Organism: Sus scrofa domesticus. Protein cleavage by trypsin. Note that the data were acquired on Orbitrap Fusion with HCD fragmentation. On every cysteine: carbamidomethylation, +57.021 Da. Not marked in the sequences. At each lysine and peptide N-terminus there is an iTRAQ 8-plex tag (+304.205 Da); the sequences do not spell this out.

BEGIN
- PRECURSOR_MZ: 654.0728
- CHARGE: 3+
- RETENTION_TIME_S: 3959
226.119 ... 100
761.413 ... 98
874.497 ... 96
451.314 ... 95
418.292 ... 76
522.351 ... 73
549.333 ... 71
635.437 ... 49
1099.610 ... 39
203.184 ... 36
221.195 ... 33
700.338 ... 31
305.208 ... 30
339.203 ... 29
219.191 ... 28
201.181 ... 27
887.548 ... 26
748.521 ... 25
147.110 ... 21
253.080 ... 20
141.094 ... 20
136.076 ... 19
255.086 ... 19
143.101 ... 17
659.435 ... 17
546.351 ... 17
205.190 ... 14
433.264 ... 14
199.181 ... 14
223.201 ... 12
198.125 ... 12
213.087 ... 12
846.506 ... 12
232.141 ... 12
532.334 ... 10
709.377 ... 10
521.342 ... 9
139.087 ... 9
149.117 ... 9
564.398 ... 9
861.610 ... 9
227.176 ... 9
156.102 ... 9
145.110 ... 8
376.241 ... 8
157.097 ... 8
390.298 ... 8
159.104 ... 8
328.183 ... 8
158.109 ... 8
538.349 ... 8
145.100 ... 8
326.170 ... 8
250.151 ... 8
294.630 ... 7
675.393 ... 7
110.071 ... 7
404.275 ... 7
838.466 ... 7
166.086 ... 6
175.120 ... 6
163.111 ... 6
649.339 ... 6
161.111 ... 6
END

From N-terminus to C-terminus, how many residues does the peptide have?
Residues: 12.

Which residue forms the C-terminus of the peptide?
It is lysine (K).

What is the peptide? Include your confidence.
IMPDIPQIILAK
P(correct): 0.99

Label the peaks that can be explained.
y(1) = 451.31, y(2) = 522.35, y(3) = 635.44, y(4) = 748.52, y(5) = 861.61, b(1) = 418.29, b(2) = 549.33, b(4) = 761.41, b(5) = 874.50, b(7) = 1099.61, a(1) = 390.30, a(2) = 521.34, a(5) = 846.51, internal PQ-CO = 198.13, internal II-CO = 199.18, internal PD = 213.09, internal PQ = 226.12, internal II = 227.18, internal PDI = 326.17, internal IPQ = 339.20

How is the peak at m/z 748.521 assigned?
Identity of m/z 748.521: y(4) - the last 4 residues (ILAK), charge 1+.

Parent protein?
Nebulin isoform 3 (A0A481BBQ7), residues 1977 to 1988; the same sequence is also encoded elsewhere (other genes: 30).

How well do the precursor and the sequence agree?
The calculated value is m/z 654.0757, and the resulting error is -4.4 ppm.